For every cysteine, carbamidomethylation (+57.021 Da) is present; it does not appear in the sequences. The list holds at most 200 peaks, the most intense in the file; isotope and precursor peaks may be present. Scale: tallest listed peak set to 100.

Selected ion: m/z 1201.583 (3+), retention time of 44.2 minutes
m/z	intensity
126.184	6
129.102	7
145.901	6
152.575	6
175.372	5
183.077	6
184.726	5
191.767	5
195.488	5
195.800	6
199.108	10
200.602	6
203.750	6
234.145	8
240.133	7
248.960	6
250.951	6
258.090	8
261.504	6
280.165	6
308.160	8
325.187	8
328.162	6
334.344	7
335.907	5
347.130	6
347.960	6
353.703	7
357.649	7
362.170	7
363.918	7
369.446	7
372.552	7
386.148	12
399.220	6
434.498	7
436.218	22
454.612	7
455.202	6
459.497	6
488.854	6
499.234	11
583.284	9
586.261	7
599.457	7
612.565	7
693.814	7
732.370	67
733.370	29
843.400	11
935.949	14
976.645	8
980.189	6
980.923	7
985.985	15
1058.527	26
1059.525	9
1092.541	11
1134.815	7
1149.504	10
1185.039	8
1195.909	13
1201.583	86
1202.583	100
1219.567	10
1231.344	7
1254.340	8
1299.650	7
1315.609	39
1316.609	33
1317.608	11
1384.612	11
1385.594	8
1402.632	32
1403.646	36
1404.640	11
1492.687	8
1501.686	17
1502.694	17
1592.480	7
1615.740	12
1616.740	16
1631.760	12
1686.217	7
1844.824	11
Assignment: EPVQFKDCGSVDGVIKEVNVSPCPTQPCQLSK (prob. 90%)
PTMs: only the fixed ones; Formula: C153H248N42O52S3; Calculated monoisotopic mass: 3601.7215 Da; Intensity explained: 52%; Backbone bonds with an ion: 9 of 31; Measured neutral mass: 3601.727 Da
Peak assignments: y2 +SK = 234.15, y6 = 732.37, y9 +PTQ = 1058.53, y11 +PC = 1315.61, y12 +S = 1402.63, y13 +V = 1501.69, y14 +N = 1615.74, y19²⁺ = 1092.54, b15 = 1631.76, y1-H2O = 129.10, y7-NH3 = 843.40, y12-H2O = 1384.61, y12-NH3 = 1385.59, y27-H2O²⁺ = 1492.69, b3-H2O = 308.16, b4-H2O = 436.22, b5-H2O = 583.28, b17-H2O²⁺ = 935.95, b18-NH3²⁺ = 985.99, a2 = 199.11, precursor-NH3³⁺ = 1195.91, internal PC = 258.09, internal PVQ = 325.19, internal QPC = 386.15, internal PCQLS = 586.26, y6+i = 733.37, y9+i = 1059.53, y11+i = 1316.61, y11+2i = 1317.61, y12+i = 1403.65, y12+2i = 1404.64, y13+i = 1502.69, y14+i = 1616.74

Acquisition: The sample derives from Homo sapiens. Conditions of this sample: clinical group: histologically normal; time: fetal; material: testis; extract: basic reversed-phase peptide fractionation; method: basic reversed-phase fractionation, LTQ Orbitrap Elite; fraction: 03. The peptide ions were fragmented by HCD.